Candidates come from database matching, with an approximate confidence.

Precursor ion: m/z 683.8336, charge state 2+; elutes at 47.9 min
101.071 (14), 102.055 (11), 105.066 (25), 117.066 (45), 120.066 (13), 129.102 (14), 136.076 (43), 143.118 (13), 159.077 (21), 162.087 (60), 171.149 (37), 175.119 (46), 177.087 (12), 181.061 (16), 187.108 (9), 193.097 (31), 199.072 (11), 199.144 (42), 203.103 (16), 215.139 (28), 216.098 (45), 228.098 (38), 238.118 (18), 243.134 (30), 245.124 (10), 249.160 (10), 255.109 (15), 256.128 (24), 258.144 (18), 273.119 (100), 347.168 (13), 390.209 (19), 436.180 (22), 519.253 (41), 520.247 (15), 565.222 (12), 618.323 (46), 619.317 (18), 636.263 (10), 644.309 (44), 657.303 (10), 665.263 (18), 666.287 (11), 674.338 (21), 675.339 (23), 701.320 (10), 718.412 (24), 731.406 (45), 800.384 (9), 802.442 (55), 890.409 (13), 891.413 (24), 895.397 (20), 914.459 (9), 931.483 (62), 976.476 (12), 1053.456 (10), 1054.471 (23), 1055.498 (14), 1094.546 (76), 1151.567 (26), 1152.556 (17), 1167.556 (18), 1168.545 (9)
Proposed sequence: (cam)-SQYEALVETNR (likely)
Measured neutral mass: 1365.653 Da
Marked peaks:
101.071 14 imm. Q
102.055 11 imm. E
105.066 25 unassigned
117.066 45 a(1)
120.066 13 unassigned
129.102 14 unassigned
136.076 43 imm. Y
143.118 13 unassigned
159.077 21 unassigned
162.087 60 unassigned
171.149 37 unassigned
175.119 46 y(1)
177.087 12 unassigned
181.061 16 unassigned
187.108 9 unassigned
193.097 31 unassigned
199.072 11 unassigned
199.144 42 unassigned
203.103 16 unassigned
215.139 28 unassigned
216.098 45 internal-TN
228.098 38 unassigned
238.118 18 unassigned
243.134 30 unassigned
245.124 10 a(2)
249.160 10 unassigned
255.109 15 b(2)-H2O
256.128 24 unassigned
258.144 18 unassigned
273.119 100 b(2)
347.168 13 unassigned
390.209 19 y(3)
436.180 22 b(3)
519.253 41 y(4)
520.247 15 unassigned
565.222 12 b(4)
618.323 46 y(5)
619.317 18 unassigned
636.263 10 b(5)
644.309 44 unassigned
657.303 10 unassigned
665.263 18 unassigned
666.287 11 unassigned
674.338 21 unassigned
675.339 23 unassigned
701.320 10 unassigned
718.412 24 unassigned
731.406 45 y(6)
800.384 9 unassigned
802.442 55 y(7)
890.409 13 unassigned
891.413 24 unassigned
895.397 20 unassigned
914.459 9 y(8)-NH3
931.483 62 y(8)
976.476 12 unassigned
1053.456 10 unassigned
1054.471 23 unassigned
1055.498 14 unassigned
1094.546 76 y(9)
1151.567 26 unassigned
1152.556 17 unassigned
1167.556 18 unassigned
1168.545 9 unassigned

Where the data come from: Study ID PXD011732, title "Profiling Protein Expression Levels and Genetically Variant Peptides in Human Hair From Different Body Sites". The sample is from Homo sapiens. Digestion enzyme: trypsin. The peptide ions were fragmented by HCD; the mass spectrometer was Q Exactive.